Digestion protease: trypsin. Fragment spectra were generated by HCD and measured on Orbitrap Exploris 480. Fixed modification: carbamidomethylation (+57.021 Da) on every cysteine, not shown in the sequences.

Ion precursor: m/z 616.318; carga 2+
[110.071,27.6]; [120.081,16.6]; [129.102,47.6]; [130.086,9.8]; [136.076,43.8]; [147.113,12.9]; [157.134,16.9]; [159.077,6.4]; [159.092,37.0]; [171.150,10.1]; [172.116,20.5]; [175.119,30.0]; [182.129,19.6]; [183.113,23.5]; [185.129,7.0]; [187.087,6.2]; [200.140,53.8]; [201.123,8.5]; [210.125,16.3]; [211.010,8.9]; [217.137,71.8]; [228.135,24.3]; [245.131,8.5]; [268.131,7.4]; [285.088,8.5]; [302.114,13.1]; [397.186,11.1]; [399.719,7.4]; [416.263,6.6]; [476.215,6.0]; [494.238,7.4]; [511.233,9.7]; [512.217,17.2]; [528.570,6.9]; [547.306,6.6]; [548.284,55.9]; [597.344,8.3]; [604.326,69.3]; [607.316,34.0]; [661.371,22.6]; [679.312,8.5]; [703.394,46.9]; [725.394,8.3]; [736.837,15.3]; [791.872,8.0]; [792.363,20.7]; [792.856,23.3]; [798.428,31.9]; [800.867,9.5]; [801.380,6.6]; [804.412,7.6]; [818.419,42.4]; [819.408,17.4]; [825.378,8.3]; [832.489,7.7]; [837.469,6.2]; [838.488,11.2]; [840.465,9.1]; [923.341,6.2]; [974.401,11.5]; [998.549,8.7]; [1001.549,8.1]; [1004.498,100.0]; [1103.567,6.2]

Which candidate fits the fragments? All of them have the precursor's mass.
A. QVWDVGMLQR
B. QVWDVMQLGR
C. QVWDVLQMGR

Answer: A (QVWDVGMLQR). Match counts for b and y ions: 9 for A, 7 for B and 7 for C.

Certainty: 99%
Peak identities: 175.119 [y1]; 416.263 [y3]; 547.306 [y4]; 604.326 [y5]; 703.394 [y6]; 818.419 [y7]; 1004.498 [y8]; 1103.567 [y9]; 228.135 [b2]; 494.238 [y8-NH3++]; 210.125 [b2-H2O]; 397.186 [b3-NH3]; 511.233 [b4-H2O]; 512.217 [b4-NH3]; 200.140 [a2]; 607.316 [p-H2O++]; 302.114 [internal-WD]; 159.092 [W immonium]
Apparently also in the isolation window: MLQDDEDTVHLPFER, 3+, precursor 615.62. Ions: 245.131 [b2]; 548.284 [y4]; 661.371 [y5]; 798.428 [y6]; 998.549 [y8]